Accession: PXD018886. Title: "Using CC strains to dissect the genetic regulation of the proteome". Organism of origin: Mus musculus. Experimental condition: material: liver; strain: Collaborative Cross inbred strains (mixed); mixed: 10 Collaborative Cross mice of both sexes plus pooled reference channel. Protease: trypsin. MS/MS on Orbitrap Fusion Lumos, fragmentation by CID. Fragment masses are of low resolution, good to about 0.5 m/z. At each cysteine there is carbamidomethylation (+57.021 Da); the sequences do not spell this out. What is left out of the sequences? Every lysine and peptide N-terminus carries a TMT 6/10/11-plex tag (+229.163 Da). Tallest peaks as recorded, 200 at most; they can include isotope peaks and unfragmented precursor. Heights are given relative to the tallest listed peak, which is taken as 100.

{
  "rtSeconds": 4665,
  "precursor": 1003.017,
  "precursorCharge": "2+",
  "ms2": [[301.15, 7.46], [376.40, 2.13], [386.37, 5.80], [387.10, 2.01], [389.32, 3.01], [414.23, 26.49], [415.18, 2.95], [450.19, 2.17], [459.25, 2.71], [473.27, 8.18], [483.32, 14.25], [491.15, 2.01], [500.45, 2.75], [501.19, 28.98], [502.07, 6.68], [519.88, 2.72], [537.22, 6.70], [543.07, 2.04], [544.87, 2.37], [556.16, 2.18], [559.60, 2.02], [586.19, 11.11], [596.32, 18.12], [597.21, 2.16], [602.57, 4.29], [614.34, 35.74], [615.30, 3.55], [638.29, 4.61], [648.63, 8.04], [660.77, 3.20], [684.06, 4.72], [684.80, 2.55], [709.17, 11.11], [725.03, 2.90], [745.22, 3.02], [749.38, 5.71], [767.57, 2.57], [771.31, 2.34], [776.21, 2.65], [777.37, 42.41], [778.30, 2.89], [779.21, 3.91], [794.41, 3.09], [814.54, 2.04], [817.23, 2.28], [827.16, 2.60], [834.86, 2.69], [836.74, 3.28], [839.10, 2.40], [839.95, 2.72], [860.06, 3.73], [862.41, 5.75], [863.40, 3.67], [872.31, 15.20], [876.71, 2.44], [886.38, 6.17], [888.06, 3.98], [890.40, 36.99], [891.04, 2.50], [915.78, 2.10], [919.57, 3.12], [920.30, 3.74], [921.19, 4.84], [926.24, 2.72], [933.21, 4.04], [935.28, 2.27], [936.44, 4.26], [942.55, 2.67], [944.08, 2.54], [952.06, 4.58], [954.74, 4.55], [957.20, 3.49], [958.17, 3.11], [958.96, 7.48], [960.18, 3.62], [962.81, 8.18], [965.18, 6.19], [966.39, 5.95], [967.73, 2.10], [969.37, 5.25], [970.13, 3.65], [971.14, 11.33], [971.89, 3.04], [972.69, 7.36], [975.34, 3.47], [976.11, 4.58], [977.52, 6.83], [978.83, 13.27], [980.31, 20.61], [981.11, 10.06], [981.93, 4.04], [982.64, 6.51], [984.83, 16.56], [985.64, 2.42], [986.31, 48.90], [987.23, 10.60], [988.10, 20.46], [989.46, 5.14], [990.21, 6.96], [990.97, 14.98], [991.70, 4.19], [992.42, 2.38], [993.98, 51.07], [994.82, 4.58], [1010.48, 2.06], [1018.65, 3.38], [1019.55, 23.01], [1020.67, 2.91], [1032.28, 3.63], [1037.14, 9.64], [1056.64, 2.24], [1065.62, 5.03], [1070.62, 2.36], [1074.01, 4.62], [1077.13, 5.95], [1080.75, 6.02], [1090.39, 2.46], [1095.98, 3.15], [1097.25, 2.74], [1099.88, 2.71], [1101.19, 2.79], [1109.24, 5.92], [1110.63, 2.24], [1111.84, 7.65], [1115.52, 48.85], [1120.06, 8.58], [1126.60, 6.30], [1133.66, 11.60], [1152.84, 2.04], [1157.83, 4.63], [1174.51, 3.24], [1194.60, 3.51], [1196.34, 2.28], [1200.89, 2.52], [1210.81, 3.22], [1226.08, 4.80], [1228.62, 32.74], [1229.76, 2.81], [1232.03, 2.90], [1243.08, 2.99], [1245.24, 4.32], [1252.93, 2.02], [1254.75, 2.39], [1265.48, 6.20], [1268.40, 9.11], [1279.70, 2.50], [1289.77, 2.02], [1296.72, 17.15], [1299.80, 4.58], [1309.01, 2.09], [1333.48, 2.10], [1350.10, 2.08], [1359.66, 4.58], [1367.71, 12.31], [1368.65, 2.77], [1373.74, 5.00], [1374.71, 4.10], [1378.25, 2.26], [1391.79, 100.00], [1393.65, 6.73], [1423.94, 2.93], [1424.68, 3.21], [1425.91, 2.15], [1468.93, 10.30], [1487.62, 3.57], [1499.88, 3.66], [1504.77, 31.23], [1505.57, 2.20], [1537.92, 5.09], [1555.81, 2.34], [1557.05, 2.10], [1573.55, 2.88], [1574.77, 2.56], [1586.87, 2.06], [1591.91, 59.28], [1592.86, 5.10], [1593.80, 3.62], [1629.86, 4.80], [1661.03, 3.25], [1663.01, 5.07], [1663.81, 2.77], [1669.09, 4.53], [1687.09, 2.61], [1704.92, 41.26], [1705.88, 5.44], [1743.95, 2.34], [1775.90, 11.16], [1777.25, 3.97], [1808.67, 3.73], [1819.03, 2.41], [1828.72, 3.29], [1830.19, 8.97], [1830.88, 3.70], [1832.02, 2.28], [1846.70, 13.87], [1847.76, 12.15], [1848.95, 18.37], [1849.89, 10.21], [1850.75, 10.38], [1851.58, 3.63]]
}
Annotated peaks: b2+ at 414.23, b2+ iso1 at 415.18, y4+ at 450.19, a3+ at 473.27, b3-H2O+ at 483.32, b3+ at 501.19, b3+ iso1 at 502.07, y5+ at 537.22, a4+ at 586.19, b4-H2O+ at 596.32, b4-H2O+ iso1 at 597.21, b4+ at 614.34, b4+ iso1 at 615.30, y6+ at 638.29, y7+ at 709.17, b5+ at 777.37, b5+ iso1 at 778.30, y8+ at 872.31, b6+ at 890.40, y9+ at 986.31, y9+ iso1 at 987.23, prec-H2O++ at 993.98, b7+ at 1019.55, b7+ iso1 at 1020.67, y10+ at 1115.52, b8+ at 1133.66, y11+ at 1228.62, y11+ iso1 at 1229.76, b9-NH3+ at 1279.70, b9+ at 1296.72, b10+ at 1367.71, b10+ iso1 at 1368.65, y12+ at 1391.79, b11+ at 1468.93, y13+ at 1504.77, y13+ iso1 at 1505.57, b12+ at 1555.81, y14+ at 1591.91, y14+ iso1 at 1592.86, y15+ at 1704.92, y15+ iso1 at 1705.88, b14+ at 1743.95, b15+ at 1830.88, b15+ iso1 at 1832.02
Potential peptides:
  ALSIYLENYATSMGSR [99%]
PTMs: only the fixed ones
Molecular formula: C85[13C]4H142N21[15N]O28S
Calculated mass: 2004.0189 Da
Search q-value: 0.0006
From protein: T-complex protein 1 subunit alpha (Tcp1, P11983)
Residues: 418-433
Organism: Mus musculus
Measured neutral mass: 2004.019 Da
Termini: one end was not made by the enzyme
Stretches of unproven order: M13-G14